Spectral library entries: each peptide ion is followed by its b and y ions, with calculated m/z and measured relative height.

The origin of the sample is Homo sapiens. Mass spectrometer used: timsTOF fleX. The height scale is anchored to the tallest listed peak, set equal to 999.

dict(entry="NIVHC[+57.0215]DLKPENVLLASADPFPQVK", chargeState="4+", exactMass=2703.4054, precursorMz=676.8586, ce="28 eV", msms={358.211: (723, "y6^2"), 415.724: (319, "y7^2"), 471.293: (95, "y4"), 618.361: (352, "y5"), 660.822: (390, "b11^2"), 710.356: (999, "b12^2"), 715.414: (333, "y6"), 739.319: (257, "b6"), 766.898: (909, "b13^2"), 823.440: (147, "b14^2"), 830.441: (276, "y7"), 852.403: (262, "b7"), 858.959: (247, "b15^2"), 901.478: (238, "y8"), 902.475: (376, "b16^2"), 937.993: (461, "b17^2"), 988.510: (281, "y9"), 995.507: (290, "b18^2"), 1044.033: (314, "b19^2"), 1059.547: (281, "y10"), 1117.567: (200, "b20^2"), 1172.631: (376, "y11"), 1206.594: (100, "b10")})

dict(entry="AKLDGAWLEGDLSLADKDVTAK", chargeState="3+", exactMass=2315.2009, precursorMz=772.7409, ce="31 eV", msms={313.223: (652, "b3"), 331.198: (686, "y6^2"), 428.250: (599, "b4"), 556.309: (660, "b6"), 661.388: (591, "y6"), 776.415: (330, "y7"), 847.452: (374, "y8"), 855.472: (999, "b8"), 880.957: (808, "y16^2"), 916.475: (460, "y17^2"), 999.513: (739, "b19^2"), 1002.500: (530, "y19^2"), 1047.568: (712, "y10"), 1059.042: (521, "y20^2"), 1085.555: (304, "b21^2")})

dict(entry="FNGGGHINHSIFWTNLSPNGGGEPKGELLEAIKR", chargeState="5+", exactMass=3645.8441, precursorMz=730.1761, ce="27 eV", msms={416.298: (530, "y3"), 487.335: (591, "y4"), 511.234: (887, "b10^2"), 567.776: (999, "b11^2"), 570.242: (948, "b6"), 616.378: (285, "y5"), 627.382: (571, "y11^2"), 641.310: (744, "b12^2"), 734.349: (673, "b13^2"), 748.925: (693, "y14^2"), 784.873: (438, "b14^2"), 834.457: (652, "y16^2"), 841.895: (571, "b15^2"), 842.546: (469, "y7"), 882.984: (968, "y17^2"), 898.437: (296, "b16^2"), 926.500: (805, "y18^2"), 934.428: (622, "b9"), 941.953: (673, "b17^2"), 1090.587: (367, "y21^2"), 1134.544: (265, "b11"), 1281.612: (530, "b12")})

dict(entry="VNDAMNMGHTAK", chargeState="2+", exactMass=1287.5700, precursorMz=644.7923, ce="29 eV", msms={319.198: (266, "y3"), 329.146: (903, "b3"), 456.257: (202, "y4"), 644.318: (999, "y6"), 645.266: (244, "b6"), 758.361: (96, "y7"), 776.307: (595, "b7"), 889.402: (404, "y8"), 960.439: (489, "y9"), 1075.466: (436, "y10"), 1142.472: (553, "b11"), 1189.509: (478, "y11")})

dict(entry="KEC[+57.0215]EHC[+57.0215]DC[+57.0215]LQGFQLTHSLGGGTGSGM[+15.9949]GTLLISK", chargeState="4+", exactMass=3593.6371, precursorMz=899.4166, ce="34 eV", msms={234.145: (762, "y2"), 460.313: (686, "y4"), 511.781: (880, "y10^2"), 540.292: (872, "y11^2"), 573.397: (999, "y5"), 590.816: (660, "y12^2"), 616.728: (719, "b9^2"), 674.445: (152, "y6"), 680.758: (880, "b10^2"), 709.268: (770, "b11^2"), 731.466: (779, "y7"), 903.374: (643, "b14^2"), 935.523: (237, "y9"), 1022.555: (457, "y10"), 1258.541: (719, "b22^2")})

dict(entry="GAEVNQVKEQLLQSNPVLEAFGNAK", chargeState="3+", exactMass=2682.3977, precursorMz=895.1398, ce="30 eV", msms={389.214: (999, "y4"), 523.287: (715, "y10^2"), 536.283: (833, "y5"), 542.275: (842, "b10^2"), 607.320: (323, "y6"), 655.359: (539, "b12^2"), 687.854: (911, "y13^2"), 698.347: (313, "b7"), 719.388: (930, "b13^2"), 736.362: (627, "y7"), 762.904: (911, "b14^2"), 819.926: (607, "b15^2"), 849.446: (617, "y8"), 993.536: (744, "y18^2"), 1045.568: (607, "y10"), 1164.121: (735, "y21^2")})

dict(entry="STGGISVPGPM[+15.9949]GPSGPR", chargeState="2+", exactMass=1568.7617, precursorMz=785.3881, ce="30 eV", msms={329.193: (265, "y3"), 416.214: (400, "b5"), 503.246: (339, "b6"), 570.299: (302, "y6"), 602.314: (726, "b7"), 756.389: (184, "b9"), 814.388: (212, "y8"), 871.409: (236, "y9"), 968.462: (999, "y10"), 1067.530: (82, "y11"), 1154.551: (265, "b13"), 1154.562: (232, "y12"), 1324.668: (200, "y14")})

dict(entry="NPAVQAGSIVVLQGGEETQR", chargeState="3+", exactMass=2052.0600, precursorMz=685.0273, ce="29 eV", msms={303.178: (559, "y2"), 452.710: (999, "y8^2"), 509.252: (889, "y9^2"), 510.267: (369, "b5"), 533.268: (669, "y4"), 558.786: (779, "y10^2"), 581.304: (629, "b6"), 638.326: (539, "b7"), 662.310: (110, "y5"), 719.332: (569, "y6"), 725.358: (440, "b8"), 776.353: (729, "y7"), 838.442: (350, "b9"), 904.412: (389, "y8"), 937.510: (759, "b10"), 1017.496: (389, "y9"), 1036.579: (510, "b11"), 1116.564: (280, "y10")})

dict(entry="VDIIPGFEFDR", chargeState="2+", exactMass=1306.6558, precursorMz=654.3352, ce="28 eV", msms={328.187: (385, "b3"), 441.271: (422, "b4"), 713.325: (417, "y5"), 770.347: (363, "y6"), 867.400: (999, "y7"), 980.484: (337, "y8"), 1093.568: (182, "y9")})

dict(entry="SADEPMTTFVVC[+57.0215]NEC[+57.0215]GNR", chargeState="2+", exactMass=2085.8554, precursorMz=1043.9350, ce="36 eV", msms={403.146: (588, "b4"), 506.214: (588, "y4"), 635.257: (756, "y5"), 732.287: (345, "b7"), 749.299: (635, "y6"), 833.335: (458, "b8"), 909.330: (420, "y7"), 980.403: (233, "b9"), 1008.399: (364, "y8"), 1178.540: (345, "b11"), 1254.535: (355, "y10"), 1338.570: (999, "b12"), 1456.631: (93, "y12")})

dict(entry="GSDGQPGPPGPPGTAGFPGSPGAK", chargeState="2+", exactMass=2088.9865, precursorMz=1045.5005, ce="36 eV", msms={372.224: (351, "y4"), 613.330: (74, "y7"), 793.348: (398, "b9"), 817.420: (702, "y9"), 1044.474: (999, "b12"), 1046.526: (716, "y12"), 1240.632: (371, "y14")})

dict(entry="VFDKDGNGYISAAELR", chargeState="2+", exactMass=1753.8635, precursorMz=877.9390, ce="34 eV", msms={488.283: (999, "y4"), 605.293: (543, "b5"), 759.436: (470, "y7"), 776.357: (970, "b7"), 979.521: (984, "y9"), 1093.564: (896, "y10")})

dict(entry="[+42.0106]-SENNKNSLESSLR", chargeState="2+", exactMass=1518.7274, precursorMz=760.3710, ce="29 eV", msms={375.235: (530, "y3"), 591.310: (579, "y5"), 615.273: (617, "b5"), 704.394: (579, "y6"), 816.348: (728, "b7"), 905.469: (999, "y8")})

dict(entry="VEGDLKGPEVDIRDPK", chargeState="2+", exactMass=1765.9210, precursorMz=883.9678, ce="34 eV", msms={244.166: (999, "y2"), 514.251: (687, "b5"), 628.378: (462, "y5"), 642.346: (516, "b6"), 743.405: (634, "y6"), 1024.531: (269, "b10"), 1125.590: (333, "y10"), 1139.558: (559, "b11")})